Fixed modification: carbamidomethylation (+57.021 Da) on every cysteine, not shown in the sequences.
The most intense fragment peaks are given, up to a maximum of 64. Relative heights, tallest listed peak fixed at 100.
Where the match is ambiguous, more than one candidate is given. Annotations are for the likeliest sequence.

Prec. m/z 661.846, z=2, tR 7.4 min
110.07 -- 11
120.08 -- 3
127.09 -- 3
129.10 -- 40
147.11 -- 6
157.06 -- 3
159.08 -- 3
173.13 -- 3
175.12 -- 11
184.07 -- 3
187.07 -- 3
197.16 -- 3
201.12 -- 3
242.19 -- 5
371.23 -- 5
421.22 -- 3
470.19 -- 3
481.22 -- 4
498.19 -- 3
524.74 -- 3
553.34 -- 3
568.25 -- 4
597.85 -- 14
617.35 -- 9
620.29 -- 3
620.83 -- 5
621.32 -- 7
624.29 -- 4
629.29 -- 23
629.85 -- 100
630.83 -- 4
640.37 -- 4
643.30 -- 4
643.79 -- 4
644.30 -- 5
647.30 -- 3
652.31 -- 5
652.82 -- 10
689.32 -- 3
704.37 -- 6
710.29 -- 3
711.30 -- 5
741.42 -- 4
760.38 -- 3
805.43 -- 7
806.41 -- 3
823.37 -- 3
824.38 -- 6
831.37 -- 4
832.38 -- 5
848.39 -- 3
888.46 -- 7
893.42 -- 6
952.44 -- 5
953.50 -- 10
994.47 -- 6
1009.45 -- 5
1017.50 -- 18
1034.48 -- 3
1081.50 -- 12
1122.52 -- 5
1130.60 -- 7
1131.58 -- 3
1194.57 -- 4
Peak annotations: {"y1": 175.12, "y3": 421.22, "y5": 617.35, "y6": 704.37, "y7": 805.43, "y8": 952.44, "y9": 1081.50, "y10": 1194.57, "b2": 242.19, "b3": 371.23, "y5-CH4SO": 553.34, "y7-CH4SO": 741.42, "y8-CH4SO": 888.46, "y9-CH4SO": 1017.50, "b6-NH3": 689.32, "precursor-CH4SO^2+": 629.85}
Likeliest peptide: KIEM[Oxidation]TSPVVM[Oxidation]R (0.90)
Mods: oxidation on M4 and oxidation on M10
Molecular formula: C55H99N15O18S2
Cleavages seen: 8 of 10
Neutral mass: 1321.677 Da

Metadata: The sample derives from Scophthalmus maximus. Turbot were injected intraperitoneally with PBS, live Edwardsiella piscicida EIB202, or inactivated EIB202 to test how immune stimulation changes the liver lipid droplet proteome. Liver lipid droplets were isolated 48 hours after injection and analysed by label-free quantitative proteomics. Recorded for this sample: material: liver lipid droplets; time: 48 hours post-injection; treatment: PBS injection (control). Protease used: trypsin. Instrument and fragmentation method: Q Exactive HF, HCD.